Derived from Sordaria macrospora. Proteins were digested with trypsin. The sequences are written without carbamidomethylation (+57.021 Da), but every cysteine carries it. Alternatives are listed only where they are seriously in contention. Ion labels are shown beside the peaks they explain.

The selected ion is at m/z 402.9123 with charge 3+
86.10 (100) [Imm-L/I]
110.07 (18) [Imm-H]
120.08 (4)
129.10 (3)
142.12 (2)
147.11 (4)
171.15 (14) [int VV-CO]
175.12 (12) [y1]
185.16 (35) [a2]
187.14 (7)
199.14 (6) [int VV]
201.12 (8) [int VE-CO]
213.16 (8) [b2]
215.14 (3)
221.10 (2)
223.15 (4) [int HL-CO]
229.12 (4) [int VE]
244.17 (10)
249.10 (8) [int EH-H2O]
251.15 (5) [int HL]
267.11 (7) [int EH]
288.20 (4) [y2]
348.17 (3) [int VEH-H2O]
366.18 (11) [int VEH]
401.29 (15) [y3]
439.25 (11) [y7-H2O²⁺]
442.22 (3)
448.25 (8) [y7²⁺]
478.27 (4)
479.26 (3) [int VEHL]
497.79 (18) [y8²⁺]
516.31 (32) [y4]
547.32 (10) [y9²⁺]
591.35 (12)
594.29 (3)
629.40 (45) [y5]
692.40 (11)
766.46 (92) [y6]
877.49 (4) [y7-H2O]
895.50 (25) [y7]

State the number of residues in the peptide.
Residues: 10.

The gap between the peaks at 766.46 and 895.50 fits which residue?
The match is glutamate (E): gap 129.04, residue mass 129.04.

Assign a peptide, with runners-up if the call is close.
IVVEHLDIIR (very strong)

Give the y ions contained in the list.
y1, y2, y3, y4, y5, y6, y7, y8 and y9.

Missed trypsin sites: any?
Missed sites: 0.

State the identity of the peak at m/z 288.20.
The m/z 288.20 peak is y2, meaning the last 2 residues (IR), charge 1+.